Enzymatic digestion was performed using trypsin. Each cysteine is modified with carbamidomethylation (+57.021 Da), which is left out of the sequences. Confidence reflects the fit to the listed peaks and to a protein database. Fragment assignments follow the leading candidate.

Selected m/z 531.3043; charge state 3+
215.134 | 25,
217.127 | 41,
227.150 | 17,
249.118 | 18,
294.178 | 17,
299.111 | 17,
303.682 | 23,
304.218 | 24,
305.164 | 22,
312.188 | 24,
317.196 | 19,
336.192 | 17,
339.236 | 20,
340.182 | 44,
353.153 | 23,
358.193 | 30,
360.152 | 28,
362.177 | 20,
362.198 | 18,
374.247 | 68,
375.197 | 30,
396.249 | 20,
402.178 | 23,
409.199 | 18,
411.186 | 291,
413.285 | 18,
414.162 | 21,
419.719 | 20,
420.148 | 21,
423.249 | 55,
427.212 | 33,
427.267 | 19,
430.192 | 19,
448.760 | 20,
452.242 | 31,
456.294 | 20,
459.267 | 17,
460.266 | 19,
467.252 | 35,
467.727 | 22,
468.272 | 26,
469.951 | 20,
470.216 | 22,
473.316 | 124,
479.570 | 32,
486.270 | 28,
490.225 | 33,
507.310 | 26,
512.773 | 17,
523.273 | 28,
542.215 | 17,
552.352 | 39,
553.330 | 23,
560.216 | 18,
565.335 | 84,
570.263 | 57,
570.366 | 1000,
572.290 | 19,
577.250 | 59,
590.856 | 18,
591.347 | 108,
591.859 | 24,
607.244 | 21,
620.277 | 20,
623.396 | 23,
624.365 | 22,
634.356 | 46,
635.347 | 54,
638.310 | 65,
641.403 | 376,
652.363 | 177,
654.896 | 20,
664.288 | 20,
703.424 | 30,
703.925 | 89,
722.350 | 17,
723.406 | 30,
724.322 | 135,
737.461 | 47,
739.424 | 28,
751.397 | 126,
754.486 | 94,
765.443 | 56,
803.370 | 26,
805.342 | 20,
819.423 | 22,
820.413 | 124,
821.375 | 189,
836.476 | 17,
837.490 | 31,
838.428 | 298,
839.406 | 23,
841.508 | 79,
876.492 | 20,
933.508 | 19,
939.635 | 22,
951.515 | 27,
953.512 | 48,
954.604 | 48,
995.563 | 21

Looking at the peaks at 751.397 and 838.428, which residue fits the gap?
The peaks are 87.031 apart, matching serine (S) with residue mass 87.032.

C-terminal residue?
It is arginine (R).

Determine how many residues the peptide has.
15 amino acid residues.

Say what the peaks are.
340.182	internal PEL
374.247	y3
419.719	b8^2
456.294	y4-NH3
467.252	b9-H2O^2
473.316	y4
570.366	y5
590.856	y11^2
638.310	b6
641.403	y6
652.363	internal PKPELS
654.896	y12^2
703.424	y13^2
737.461	y7-NH3
751.397	b7
754.486	y7
820.413	b8-H2O
838.428	b8
841.508	y8
933.508	b9-H2O
951.515	b9
954.604	y9

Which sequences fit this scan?
GEPKPELSLAPVAKR
ID confidence: very high, 99%

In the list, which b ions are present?
b6, b7, b8 and b9.

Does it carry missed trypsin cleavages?
1 skipped, after K14.